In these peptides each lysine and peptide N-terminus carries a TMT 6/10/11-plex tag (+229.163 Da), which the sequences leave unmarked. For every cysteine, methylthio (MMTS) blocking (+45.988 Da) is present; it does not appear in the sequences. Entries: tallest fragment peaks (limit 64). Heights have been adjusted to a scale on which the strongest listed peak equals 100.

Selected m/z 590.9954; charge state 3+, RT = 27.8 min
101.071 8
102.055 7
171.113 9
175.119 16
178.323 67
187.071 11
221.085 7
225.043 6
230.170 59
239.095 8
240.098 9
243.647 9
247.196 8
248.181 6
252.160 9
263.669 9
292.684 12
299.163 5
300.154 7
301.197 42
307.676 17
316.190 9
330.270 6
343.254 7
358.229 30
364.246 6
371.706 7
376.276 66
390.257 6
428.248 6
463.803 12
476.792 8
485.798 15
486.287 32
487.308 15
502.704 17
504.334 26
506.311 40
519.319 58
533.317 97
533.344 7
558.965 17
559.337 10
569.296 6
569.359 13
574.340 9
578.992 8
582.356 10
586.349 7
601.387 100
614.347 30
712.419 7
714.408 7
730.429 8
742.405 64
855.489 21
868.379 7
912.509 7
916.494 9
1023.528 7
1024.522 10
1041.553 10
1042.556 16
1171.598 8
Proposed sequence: QQQQLGEEPQK (confidence 99%)
Mods: only the fixed ones
Elemental formula: C70[13C]8H129N19[15N]2O25
Intensity explained: 51%
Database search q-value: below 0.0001
Protein: Semaphorin-3C (Sema3c, Q62181)
Position in protein: 714-724
Organism: Mus musculus
Precursor neutral mass: 1769.964 Da
Residues whose order the peaks leave open: none
Fragment ions:
ion	m/z
Imm-Q	101.071
Imm-E	102.055
int LG	171.113
int GE	187.071
whole tag	230.170
y3-NH3(2+)	292.684
int LGE	300.154
y3(2+)	301.197
b1	358.229
y1	376.276
b2	486.287
y2-NH3	487.308
y2	504.334
a3	586.349
y3	601.387
b3	614.347
y4-H2O	712.419
a4	714.408
y4	730.429
b4	742.405
b5	855.489
b6	912.509
y6	916.494
b7-NH3	1024.522
b7	1041.553

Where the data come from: The origin of the sample is Mus musculus. The sample: strain: C57BL/6J; material: quadriceps muscle; extract: TiO2 phosphopeptide enrichment (acetyl-lysine flow-through); sex: male; mixed groups: young, aged, aged + Corylin, pooled reference. The protease used was trypsin. The instrument in this experiment was Orbitrap Fusion Lumos.